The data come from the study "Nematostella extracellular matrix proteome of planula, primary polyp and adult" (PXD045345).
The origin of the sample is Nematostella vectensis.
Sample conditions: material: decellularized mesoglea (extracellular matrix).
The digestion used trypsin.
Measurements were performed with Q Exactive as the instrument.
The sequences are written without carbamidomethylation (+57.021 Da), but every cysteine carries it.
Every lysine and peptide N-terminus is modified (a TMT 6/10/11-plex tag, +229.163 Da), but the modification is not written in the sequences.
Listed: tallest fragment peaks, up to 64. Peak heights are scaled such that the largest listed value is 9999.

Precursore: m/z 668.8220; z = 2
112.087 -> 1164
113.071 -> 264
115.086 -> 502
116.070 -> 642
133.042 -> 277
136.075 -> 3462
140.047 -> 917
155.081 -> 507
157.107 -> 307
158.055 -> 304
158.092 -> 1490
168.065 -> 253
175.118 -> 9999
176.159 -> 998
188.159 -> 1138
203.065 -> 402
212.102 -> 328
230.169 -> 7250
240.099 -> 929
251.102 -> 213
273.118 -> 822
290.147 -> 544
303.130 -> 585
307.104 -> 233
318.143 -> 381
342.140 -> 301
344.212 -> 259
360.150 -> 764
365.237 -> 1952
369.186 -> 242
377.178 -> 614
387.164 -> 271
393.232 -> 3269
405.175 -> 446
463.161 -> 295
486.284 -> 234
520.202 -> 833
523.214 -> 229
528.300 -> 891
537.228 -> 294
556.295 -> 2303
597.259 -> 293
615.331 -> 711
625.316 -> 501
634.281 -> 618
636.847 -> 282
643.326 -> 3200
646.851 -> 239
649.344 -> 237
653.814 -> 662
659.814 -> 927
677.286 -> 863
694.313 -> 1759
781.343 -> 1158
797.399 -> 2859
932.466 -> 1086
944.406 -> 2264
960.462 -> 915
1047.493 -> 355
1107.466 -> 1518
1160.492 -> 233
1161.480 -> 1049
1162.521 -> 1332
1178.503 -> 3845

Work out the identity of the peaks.
175.118 -> y1; 290.147 -> y2; 377.178 -> y3; 597.259 -> y5; 694.313 -> y6; 781.343 -> y7; 944.406 -> y8; 393.232 -> b1; 556.295 -> b2; 643.326 -> b3; 797.399 -> b5; 960.462 -> b6; 1047.493 -> b7; 1162.521 -> b8; 157.107 -> y1-H2O; 158.092 -> y1-NH3; 273.118 -> y2-NH3; 360.150 -> y3-NH3; 523.214 -> y4-NH3; 677.286 -> y6-NH3; 625.316 -> b3-H2O; 365.237 -> a1; 528.300 -> a2; 615.331 -> a3; 932.466 -> a6; 659.814 -> parent-H2O++; 155.081 -> int PG; 203.065 -> int SD; 251.102 -> int YS; 318.143 -> int PGY; 405.175 -> int YSPG; 520.202 -> int PGYSD; 112.087 -> Imm-R-NH3; 136.075 -> Imm-Y; 230.169 -> tag ion

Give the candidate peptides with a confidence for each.
YYSPGYSDR
Confidence in the match: 99%